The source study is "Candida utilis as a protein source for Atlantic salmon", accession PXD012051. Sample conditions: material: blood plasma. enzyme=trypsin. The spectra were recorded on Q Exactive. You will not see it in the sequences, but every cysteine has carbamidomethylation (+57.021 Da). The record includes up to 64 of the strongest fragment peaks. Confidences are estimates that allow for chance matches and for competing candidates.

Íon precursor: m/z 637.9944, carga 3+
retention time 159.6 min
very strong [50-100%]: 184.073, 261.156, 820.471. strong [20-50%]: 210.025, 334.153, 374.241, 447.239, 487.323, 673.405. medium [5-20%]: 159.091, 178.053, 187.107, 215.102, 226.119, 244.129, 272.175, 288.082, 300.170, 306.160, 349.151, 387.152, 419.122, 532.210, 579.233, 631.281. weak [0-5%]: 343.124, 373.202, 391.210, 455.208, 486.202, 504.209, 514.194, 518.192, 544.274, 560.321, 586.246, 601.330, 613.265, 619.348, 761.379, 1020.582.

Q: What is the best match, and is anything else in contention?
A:
1. VDGDMLFNSIFWLINK, probability 0.99

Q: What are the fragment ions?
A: 261.156 = y2, 374.241 = y3, 487.323 = y4, 673.405 = y5, 820.471 = y6, 1020.582 = y8, 215.102 = b2, 387.152 = b4, 518.192 = b5, 631.281 = b6, 613.265 = b6-H2O, 187.107 = a2, 244.129 = a3, 272.175 = int WL-CO, 288.082 = int DGD, 300.170 = int WL, 306.160 = int FW-CO, 334.153 = int FW, 349.151 = int FNS, 419.122 = int DGDM, 447.239 = int IFW, 560.321 = int IFWL, 159.091 = imm(W)

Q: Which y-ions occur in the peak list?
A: y2, y3, y4, y5, y6 and y8.

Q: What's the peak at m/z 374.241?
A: The signal at m/z 374.241 is annotated y3: the last 3 residues (INK), charge 1+.

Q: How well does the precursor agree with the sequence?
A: From the calculated m/z, 637.9940, an error of +0.7 ppm follows.